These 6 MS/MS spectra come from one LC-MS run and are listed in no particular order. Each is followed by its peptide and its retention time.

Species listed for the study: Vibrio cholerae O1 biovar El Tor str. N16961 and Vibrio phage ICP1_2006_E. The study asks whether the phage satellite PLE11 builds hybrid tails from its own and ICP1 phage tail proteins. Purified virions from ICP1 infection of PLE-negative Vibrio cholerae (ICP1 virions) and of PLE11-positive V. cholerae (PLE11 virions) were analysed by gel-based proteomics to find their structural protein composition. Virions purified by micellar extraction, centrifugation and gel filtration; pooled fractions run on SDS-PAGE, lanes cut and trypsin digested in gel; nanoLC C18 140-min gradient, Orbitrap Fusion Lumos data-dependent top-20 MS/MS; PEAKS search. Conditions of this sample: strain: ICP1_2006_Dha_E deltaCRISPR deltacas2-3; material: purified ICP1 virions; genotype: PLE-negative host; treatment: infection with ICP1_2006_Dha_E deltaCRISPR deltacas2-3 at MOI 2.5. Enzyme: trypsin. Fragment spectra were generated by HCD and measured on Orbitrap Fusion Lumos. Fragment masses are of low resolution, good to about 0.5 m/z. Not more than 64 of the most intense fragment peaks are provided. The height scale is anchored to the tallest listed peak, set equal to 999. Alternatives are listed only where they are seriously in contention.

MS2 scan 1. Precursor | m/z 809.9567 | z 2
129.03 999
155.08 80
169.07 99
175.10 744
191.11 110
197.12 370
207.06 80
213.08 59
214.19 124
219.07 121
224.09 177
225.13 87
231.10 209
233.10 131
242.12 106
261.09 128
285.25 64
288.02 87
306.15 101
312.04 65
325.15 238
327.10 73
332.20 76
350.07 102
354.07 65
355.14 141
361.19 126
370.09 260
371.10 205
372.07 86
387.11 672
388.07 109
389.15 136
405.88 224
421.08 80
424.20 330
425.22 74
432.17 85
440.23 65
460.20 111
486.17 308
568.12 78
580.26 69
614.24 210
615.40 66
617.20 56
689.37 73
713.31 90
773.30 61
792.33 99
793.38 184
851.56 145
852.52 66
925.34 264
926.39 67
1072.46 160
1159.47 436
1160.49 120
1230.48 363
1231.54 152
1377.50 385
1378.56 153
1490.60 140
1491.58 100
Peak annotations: {"y1 +R": 175.10, "y3 +PD": 387.11, "y4 +V": 486.17, "y5 +K": 614.24, "y6 +V": 713.31, "y7++ +P": 405.88, "y8 +D": 925.34, "y9 +F": 1072.46, "y10 +S": 1159.47, "y10++": 580.26, "y11 +A": 1230.48, "y12 +F": 1377.50, "y12++": 689.37, "y13 +L": 1490.60, "b2 +KL": 242.12, "b3 +F": 389.15, "b4 +A": 460.20, "y3-NH3": 370.09, "y7-NH3": 793.38, "b2-H2O": 224.09, "a2": 214.19, "a3": 361.19, "a4": 432.17, "b7-NH3 or y7-H2O": 792.33, "y3 iso1": 388.07, "y5 iso1": 615.40, "y8 iso1": 926.39, "y10 iso1": 1160.49, "y11 iso1": 1231.54, "y12 iso1": 1378.56, "y13 iso1": 1491.58}
Ranking:
* KLFASFDPVKVPDR (prob. 99%)
RT: 71.6 min

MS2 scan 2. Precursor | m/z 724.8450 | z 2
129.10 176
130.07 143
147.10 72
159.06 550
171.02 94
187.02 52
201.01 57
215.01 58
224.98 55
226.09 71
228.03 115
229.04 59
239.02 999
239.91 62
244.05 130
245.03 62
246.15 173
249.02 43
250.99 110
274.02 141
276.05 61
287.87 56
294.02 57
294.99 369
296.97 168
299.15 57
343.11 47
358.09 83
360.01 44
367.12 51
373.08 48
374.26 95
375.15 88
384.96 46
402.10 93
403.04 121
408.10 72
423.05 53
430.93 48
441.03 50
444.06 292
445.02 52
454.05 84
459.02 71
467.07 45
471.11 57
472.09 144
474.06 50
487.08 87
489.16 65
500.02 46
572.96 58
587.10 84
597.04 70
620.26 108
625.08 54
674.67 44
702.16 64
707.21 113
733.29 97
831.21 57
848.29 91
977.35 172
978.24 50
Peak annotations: {"y1 +K": 147.10, "y2 +V": 246.15, "y3 +K": 374.26, "y5 +MD": 620.26, "y6 +L": 733.29, "y6++": 367.12, "y7 +D": 848.29, "y8 +E": 977.35, "b4": 472.09, "y1-H2O": 129.10, "y2-H2O": 228.03, "b4-H2O": 454.05, "a2": 171.02, "a4": 444.06, "W immonium": 159.06, "y8 iso1": 978.24}
Ranking:
* (-17.03)-QSSWEDLMDKVK (prob. 99%)
RT: 95.1 min

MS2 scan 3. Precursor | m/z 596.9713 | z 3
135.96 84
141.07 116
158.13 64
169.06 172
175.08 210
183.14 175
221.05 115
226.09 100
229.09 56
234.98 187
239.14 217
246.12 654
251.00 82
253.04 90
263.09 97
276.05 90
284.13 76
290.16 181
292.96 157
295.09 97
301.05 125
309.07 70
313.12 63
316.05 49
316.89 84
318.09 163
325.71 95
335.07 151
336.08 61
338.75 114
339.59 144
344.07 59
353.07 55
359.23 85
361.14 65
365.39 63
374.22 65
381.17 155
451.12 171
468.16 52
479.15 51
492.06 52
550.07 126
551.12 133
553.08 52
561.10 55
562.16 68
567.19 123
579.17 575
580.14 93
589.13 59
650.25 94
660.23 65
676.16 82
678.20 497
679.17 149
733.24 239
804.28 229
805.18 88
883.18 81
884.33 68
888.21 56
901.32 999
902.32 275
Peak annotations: {"y1 +R": 175.08, "y2 +A": 246.12, "y3 +D": 361.14, "y5 +VE": 589.13, "y5++": 295.09, "y6 +S": 676.16, "y6++": 338.75, "y7 +G": 733.24, "y8 +A": 804.28, "y9 +P": 901.32, "y9++": 451.12, "b5": 550.07, "b6 +Q": 678.20, "b6++": 339.59, "y2-NH3": 229.09, "y3-NH3": 344.07, "b6-H2O": 660.23, "a2": 169.06, "b13++ or a6": 650.25, "b6 iso1": 679.17, "y8 iso1": 805.18, "y9 iso1": 902.32}
Ranking:
* VPTHDQPIPAGSVEDAR (prob. 99%)
RT: 44.3 min

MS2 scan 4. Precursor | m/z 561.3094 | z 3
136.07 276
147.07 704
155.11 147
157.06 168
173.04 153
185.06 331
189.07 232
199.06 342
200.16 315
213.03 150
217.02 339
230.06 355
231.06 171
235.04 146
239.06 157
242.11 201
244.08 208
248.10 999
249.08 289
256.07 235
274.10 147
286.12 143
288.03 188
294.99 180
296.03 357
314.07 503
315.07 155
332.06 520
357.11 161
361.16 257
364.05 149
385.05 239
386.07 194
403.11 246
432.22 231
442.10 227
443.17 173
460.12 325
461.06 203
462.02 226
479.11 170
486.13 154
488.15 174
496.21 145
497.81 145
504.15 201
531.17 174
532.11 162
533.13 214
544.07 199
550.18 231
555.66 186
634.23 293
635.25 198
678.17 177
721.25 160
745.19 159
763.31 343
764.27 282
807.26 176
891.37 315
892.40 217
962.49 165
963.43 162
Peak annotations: {"y1 +K": 147.07, "y2 +T": 248.10, "y3 +L": 361.16, "y4 +A": 432.22, "y4++": 217.02, "y5 +T": 533.13, "y6 +T": 634.23, "y7 +E": 763.31, "y8 +K": 891.37, "y9 +A": 962.49, "y13++": 721.25, "b2 +IK": 242.11, "b3 +D": 357.11, "b8++": 460.12, "b4++ or y2-H2O": 230.06, "y8 iso1": 892.40}
Ranking:
* IKDTDFAKETTALTK (prob. 99%)
RT: 55.9 min

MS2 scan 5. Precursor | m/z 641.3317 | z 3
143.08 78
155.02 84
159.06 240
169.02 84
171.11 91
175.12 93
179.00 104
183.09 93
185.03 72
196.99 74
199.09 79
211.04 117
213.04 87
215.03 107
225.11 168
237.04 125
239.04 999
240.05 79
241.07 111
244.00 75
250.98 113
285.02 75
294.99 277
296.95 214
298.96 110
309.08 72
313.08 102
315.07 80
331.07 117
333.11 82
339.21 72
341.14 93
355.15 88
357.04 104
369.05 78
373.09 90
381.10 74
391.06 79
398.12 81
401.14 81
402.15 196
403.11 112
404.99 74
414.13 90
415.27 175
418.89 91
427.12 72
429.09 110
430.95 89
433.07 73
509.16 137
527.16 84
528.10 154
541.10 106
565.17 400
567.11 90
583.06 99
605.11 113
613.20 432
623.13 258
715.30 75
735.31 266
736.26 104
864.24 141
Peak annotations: {"y1 +R": 175.12, "y3 +VG": 331.07, "y4 +A": 402.15, "y5 +Y": 565.17, "y7 +GI": 735.31, "y8++ +E": 433.07, "b2 +DK": 244.00, "b11++": 623.13, "y2-NH3": 215.03, "y3-H2O": 313.08, "W immonium": 159.06, "y7 iso1": 736.26}
Ranking:
* DKDLLTEGWEGIYAVGR (prob. 99%)
RT: 105.2 min

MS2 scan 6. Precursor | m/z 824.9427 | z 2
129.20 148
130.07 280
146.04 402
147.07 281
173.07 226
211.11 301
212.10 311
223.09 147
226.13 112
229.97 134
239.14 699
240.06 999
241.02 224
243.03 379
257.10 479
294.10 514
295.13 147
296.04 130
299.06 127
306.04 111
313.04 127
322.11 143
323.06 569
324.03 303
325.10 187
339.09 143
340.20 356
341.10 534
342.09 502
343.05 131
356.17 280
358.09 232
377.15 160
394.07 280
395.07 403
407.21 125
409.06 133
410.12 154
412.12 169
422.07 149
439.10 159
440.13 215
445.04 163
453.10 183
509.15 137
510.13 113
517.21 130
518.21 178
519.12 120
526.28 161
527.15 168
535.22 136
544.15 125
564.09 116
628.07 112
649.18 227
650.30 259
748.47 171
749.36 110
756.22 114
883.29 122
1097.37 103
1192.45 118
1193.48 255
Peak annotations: {"y1 +K": 147.07, "y2 +F": 294.10, "y3 +L": 407.21, "y4 +Q": 535.22, "y5 +N": 649.18, "y6 +V": 748.47, "y10": 1192.45, "b2 +QQ": 257.10, "b3 +T": 358.09, "b5 +VS": 544.15, "y1-NH3": 130.07, "y4-H2O": 517.21, "y4-NH3": 518.21, "b2-H2O": 239.14, "b2-NH3": 240.06, "b3-NH3": 341.10, "b4-NH3": 440.13, "b5-H2O": 526.28, "b5-NH3": 527.15, "b7-NH3": 756.22, "b8-H2O": 883.29, "b10-NH3": 1097.37}
Ranking:
* QQTVSTQQVNQLFK (prob. 99%)
RT: 65.9 min